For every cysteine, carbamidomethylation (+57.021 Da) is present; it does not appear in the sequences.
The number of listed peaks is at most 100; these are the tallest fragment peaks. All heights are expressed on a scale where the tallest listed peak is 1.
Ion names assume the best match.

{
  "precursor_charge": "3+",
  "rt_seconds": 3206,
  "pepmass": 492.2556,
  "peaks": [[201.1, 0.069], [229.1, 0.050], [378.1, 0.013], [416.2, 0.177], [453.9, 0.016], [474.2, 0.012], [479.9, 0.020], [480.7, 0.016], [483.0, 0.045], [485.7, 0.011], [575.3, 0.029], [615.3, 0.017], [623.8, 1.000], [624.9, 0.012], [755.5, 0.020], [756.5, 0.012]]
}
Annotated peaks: 201.1: a2 | 229.1: b2 | 416.2: y11^3+ | 575.3: y10^2+ | 623.8: y11^2+
Best candidate: DLPNEDK[+8.0142]PAFGQK[+8.0142]
Chance of being right: 0.75

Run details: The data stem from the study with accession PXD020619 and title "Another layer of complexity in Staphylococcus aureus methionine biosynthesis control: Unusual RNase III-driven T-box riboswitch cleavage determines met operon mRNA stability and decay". Taxonomy: Staphylococcus aureus subsp. aureus str. Newman. The protease here was trypsin. For these spectra the fragmentation method was CID. Low-resolution MS/MS; allow 0.5 m/z on fragment masses.